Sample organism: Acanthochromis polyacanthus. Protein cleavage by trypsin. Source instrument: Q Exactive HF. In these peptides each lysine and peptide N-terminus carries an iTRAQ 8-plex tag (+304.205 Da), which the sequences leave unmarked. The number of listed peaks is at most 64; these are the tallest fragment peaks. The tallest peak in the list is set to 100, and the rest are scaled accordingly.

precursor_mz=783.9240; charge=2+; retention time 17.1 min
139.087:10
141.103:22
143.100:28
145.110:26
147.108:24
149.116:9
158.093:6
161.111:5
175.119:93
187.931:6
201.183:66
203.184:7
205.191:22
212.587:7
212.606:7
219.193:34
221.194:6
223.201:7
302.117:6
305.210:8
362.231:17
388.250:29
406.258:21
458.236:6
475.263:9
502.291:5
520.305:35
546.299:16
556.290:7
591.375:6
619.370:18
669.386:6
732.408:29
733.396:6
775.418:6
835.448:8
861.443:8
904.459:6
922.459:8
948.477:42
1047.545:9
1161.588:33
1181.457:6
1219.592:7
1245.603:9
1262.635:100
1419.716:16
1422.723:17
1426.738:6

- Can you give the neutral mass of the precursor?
  That works out to 1565.833 Da: (m/z − 1.00728) × 2.

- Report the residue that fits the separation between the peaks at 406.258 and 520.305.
  Difference 114.047, in line with asparagine (N) (residue mass 114.043).

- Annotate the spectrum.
  - 175.119: y(1)
- 475.263: y(4)
- 546.299: y(5)
- 732.408: y(7)
- 861.443: y(8)
- 948.477: y(9)
- 1047.545: y(10)
- 1161.588: y(11)
- 406.258: b(1)
- 520.305: b(2)
- 619.370: b(3)
- 835.448: b(5)
- 158.093: y(1)-NH3
- 458.236: y(4)-NH3
- 502.291: b(2)-H2O
- 591.375: a(3)
- 775.418: p-NH3^2+

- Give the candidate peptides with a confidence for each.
  TNVSESVANSVR, 99%